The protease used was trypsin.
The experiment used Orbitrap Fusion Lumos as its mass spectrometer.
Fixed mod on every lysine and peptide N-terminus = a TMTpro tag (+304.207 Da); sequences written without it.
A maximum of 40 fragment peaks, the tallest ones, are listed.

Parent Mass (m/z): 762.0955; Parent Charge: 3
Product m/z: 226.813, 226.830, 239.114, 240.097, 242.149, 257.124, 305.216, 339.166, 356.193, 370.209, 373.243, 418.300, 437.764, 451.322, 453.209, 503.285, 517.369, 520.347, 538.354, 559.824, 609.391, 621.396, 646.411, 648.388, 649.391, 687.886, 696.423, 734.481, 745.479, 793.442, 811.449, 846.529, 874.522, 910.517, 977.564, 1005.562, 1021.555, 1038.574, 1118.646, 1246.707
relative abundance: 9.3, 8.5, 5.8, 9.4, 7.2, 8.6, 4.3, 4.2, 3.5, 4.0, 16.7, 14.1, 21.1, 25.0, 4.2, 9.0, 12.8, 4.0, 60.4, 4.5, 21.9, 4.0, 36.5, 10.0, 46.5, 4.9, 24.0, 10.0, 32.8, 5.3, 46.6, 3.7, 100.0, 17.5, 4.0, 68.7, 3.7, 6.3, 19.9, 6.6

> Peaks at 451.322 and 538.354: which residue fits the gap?
They sit 87.032 apart, and that matches serine (S) (residue mass 87.032).

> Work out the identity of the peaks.
451.32 y1 +K; 538.35 y2 +S; 609.39 y3 +A; 696.42 y4 +S; 811.45 y5 +D; 910.52 y6 +V; 1038.57 y7 +Q; 418.30 b1 +I; 517.37 b2 +V; 646.41 b3 +E; 745.48 b4 +V; 874.52 b5 +E; 1005.56 b6 +M; 1118.65 b7 +I; 1246.71 b8 +Q; 520.35 y2-H2O; 793.44 y5-H2O; 1021.56 y7-NH3; 846.53 a5; 977.56 a6; 242.15 internal-IQ; 257.12 internal-QQ; 356.19 internal-QQV; 370.21 internal-IQQ; 305.22 cleaved tag

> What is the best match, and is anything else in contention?
1) IVEVEMIQQVDSASK: secure

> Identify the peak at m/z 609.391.
For m/z 609.391, the assignment is y3: the last 3 residues (ASK), charge 1+.

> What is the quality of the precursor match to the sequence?
Taking 762.0953 as the calculated m/z, the error equals +0.2 ppm.

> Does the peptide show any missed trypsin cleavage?
Missed sites: 0.

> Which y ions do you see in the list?
y1, y2, y3, y4, y5, y6 and y7.